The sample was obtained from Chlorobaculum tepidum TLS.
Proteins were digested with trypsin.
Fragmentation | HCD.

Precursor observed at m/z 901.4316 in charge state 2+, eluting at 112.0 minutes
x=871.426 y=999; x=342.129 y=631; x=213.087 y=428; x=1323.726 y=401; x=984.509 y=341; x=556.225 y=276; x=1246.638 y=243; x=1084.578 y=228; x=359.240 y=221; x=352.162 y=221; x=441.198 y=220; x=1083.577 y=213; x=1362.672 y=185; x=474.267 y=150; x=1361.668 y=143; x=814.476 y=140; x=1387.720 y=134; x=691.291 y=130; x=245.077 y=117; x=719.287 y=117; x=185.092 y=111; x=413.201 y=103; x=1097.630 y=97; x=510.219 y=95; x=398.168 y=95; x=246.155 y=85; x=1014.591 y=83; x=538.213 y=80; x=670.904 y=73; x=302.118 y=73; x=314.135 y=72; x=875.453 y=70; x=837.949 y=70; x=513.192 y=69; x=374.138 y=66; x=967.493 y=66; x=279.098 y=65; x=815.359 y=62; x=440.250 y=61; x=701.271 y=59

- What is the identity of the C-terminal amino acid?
  That is arginine (R).

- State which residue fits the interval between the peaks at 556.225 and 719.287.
  A gap of 163.062 fits tyrosine (Y), residue mass 163.063.

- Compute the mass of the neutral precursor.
  The neutral mass is 1800.849 Da, from (m/z − 1.00728) × 2.

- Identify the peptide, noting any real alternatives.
  - PDEVDYVIPANDDAIR: secure, 99%

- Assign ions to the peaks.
  185.092 → a2+
213.087 → b2+
245.077 → int(DE)
279.098 → int(DY)
314.135 → a3+
342.129 → b3+
359.240 → y3+
398.168 → int(PAND)
413.201 → a4+
441.198 → b4+
474.267 → y4+
513.192 → int(PANDD)
538.213 → b5-H2O+
556.225 → b5+
691.291 → a6+
701.271 → b6-H2O+
719.287 → b6+
871.426 → y8+
984.509 → y9+
1083.577 → y10+
1084.578 → y10+ iso1
1246.638 → y11+
1361.668 → y12+
1362.672 → y12+ iso1

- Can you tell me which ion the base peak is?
  Peak at m/z 871.426, assigned y8+: the last 8 residues (PANDDAIR), charge 1+.

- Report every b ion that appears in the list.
  b2, b3, b4, b5 and b6.